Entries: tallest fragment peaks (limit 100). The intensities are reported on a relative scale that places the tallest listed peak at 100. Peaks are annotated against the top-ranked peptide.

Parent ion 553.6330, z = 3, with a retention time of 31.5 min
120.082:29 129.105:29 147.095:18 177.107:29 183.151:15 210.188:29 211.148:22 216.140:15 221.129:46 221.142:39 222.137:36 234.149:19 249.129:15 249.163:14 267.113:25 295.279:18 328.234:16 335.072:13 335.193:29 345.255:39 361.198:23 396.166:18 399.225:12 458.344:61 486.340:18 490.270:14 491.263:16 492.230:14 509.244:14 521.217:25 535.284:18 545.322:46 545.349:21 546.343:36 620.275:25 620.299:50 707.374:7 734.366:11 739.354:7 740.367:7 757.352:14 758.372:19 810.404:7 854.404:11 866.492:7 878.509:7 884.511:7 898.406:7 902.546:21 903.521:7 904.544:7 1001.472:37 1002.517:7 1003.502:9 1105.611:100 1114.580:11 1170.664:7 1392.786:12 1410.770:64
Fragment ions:
- 234.149: y_2 +SK
- 335.193: y_3 +T
- 545.322: y_5 +PL
- 902.546: y_8 +PFL
- 1410.770: y_12
- 757.352: b_6
- 854.404: b_7 +P
- 1001.472: b_8 +F
- 884.511: y_8-H2O
- 739.354: b_6-H2O
- 492.230: b_8-H2O²⁺
- 221.129: a_2
- 399.225: internal PLTS
- 120.082: imm(F)
Top hit: TFIEHEPFLPLTSK [0.99]
Theoretical neutral mass: 1657.8716 Da
Precursor mass error: +3.4 ppm
Bonds covered: 7 of 13
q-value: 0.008
Source protein: Saposin B-type domain-containing protein (MS3_00010735, A0A922IQ50)
Taxon: Schistosoma haematobium

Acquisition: This sample is of Schistosoma haematobium origin. Sample conditions: run type: fraction series; strain: Egyptian strain; extract: OFFGEL fraction, trypsin digest; fraction: 9. Digest: trypsin. The measurements were made on TripleTOF 5600.